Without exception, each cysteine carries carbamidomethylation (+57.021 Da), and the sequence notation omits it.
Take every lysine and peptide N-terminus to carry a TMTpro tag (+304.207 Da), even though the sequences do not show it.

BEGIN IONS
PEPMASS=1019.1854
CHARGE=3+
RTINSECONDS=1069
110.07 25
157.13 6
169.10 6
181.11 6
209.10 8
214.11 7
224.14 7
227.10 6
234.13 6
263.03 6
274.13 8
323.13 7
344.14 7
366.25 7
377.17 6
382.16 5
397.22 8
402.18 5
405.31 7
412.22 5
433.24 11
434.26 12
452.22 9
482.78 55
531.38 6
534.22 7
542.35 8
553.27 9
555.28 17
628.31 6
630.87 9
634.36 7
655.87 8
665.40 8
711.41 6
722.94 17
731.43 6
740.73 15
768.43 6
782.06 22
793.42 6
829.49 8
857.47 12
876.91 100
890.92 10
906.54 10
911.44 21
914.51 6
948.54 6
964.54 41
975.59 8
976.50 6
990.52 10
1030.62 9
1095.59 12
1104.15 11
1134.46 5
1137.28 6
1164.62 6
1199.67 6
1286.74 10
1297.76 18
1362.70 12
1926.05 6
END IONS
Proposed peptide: FVNEAVMCLQEGILATPAEGDIGAVF (prob. 0.60); alternatively none of these (prob. 0.40)
Observed mass: 3054.534 Da
Explained peaks: 665.40 b3, 964.54 b6, 1095.59 b7

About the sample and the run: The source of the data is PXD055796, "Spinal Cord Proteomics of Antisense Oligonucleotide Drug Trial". Organism of origin: Homo sapiens. The sample: run type: fraction series; material: spinal cord tissue; extract: high-pH reversed-phase peptide fraction; fraction: 87. Protein digestion was performed with trypsin. Mass spectrometer: Orbitrap Astral. Fragmentation method: HCD.